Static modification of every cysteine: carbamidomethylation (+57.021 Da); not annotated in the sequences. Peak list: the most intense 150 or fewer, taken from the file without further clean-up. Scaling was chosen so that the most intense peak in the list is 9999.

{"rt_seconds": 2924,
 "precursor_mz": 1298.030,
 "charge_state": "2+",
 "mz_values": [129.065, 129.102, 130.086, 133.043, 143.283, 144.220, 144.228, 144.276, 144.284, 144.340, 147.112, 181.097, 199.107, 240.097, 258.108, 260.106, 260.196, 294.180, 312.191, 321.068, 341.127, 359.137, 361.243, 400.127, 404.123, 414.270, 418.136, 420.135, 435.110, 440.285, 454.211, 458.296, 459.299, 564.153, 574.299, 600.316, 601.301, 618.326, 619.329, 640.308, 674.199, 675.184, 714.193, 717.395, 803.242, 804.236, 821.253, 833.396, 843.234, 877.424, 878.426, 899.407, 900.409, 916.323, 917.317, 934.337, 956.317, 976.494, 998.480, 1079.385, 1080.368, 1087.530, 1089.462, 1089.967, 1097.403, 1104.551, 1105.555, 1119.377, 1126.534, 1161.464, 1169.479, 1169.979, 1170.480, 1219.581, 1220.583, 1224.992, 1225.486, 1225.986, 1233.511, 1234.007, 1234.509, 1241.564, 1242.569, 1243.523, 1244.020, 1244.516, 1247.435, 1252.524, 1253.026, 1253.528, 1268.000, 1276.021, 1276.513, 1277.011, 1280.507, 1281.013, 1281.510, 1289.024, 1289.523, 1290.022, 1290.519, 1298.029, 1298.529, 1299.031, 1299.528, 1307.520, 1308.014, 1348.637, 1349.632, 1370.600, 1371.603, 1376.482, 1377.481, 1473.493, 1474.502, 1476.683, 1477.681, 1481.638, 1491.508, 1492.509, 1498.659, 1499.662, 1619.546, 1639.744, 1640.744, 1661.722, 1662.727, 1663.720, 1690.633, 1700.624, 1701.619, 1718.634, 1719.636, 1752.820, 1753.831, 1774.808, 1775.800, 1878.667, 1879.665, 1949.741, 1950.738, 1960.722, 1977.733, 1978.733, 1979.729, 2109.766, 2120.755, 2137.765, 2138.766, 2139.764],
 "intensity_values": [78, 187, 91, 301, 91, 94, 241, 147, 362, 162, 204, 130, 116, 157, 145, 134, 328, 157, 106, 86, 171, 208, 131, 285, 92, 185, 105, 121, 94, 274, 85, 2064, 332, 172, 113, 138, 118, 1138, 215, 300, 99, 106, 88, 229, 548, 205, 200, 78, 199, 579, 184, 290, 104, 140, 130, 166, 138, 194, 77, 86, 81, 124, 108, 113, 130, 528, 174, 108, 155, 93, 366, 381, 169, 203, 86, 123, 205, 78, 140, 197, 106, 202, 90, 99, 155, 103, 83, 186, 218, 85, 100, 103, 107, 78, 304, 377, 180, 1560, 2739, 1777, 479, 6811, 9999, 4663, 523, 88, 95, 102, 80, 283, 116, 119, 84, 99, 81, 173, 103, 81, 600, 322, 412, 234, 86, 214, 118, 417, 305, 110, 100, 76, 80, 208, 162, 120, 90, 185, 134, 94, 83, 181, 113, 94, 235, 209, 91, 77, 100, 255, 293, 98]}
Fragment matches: y1 147.112; y2 260.196; y3 361.243; y4 458.296; y5 618.326; y6 717.395; y7 877.424; y8 976.494; y9 1104.551; y10 1219.581; y12 1476.683; y13 1639.744; y14 1752.820; y17++ 1089.462; y18++ 1169.479; y19++ 1233.511; b2 258.108; b3 418.136; b6 843.234; b7 956.317; b8 1119.377; b9 1247.435; b10 1376.482; b11 1491.508; b13 1718.634; b14 1878.667; b15 1977.733; b16 2137.765; y1-H2O 129.102; y1-NH3 130.086; y4-H2O 440.285; y5-H2O 600.316; y5-NH3 601.301; y9-NH3 1087.530; y19-NH3++ 1224.992; b2-H2O 240.097; b3-H2O 400.127; b5-H2O 674.199; b5-NH3 675.184; b11-H2O 1473.493; b13-H2O 1700.624; b15-NH3 1960.722; b16-NH3 2120.755; a13 1690.633; a15 1949.741; a16 2109.766; p-H2O++ 1289.024; p-NH3++ 1289.523; p++ 1298.029; internal PT-H2O 181.097; internal PT 199.107; internal VC 260.106; internal PTL-H2O 294.180; internal PTL 312.191; internal CC 321.068; internal CPT-H2O 341.127; internal CPT 359.137; internal CVC 420.135; internal CCN 435.110; immonium C(cam) 133.043; y4 13C 459.299; y5 13C 619.329; y7 13C 878.426; y17++ 13C 1089.967; y9 13C 1105.555; y18++ 13C 1169.979; y18++ 13C2 1170.480; y10 13C 1220.583; y19-NH3++ 13C 1225.486; y19-NH3++ 13C2 1225.986; y19++ 13C 1234.007; y19++ 13C2 1234.509; p-NH3++ 13C 1290.022; p-NH3++ 13C2 1290.519; p++ 13C 1298.529; p++ 13C2 1299.031; p++ 13C3 1299.528; b10 13C 1377.481; b11-H2O 13C 1474.502; y12 13C 1477.681; b11 13C 1492.509; y13 13C 1640.744; b13-H2O 13C 1701.619; b13 13C 1719.636; y14 13C 1753.831; b14 13C 1879.665; a15 13C 1950.738; b15 13C 1978.733; b15 13C2 1979.729; b16 13C 2138.766; b16 13C2 2139.764
Best match: EQCCNELYQEDQVCVCPTLK and a sodium ion in place of a proton (+21.982 Da), position not fixed by the fragments
Match probability: 90%

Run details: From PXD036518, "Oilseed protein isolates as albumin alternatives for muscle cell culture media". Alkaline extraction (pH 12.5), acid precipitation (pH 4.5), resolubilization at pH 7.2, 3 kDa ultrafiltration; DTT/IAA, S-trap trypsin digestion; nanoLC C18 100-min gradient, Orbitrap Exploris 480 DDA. Sample details: organism: Brassica napus; material: rapeseed protein isolate; extract: alkaline extraction, acid precipitation, soluble at pH 7.2, ultrafiltration 3 kDa. The protein sample was treated with trypsin for digestion. Instrument: Orbitrap Exploris 480; fragmentation: HCD.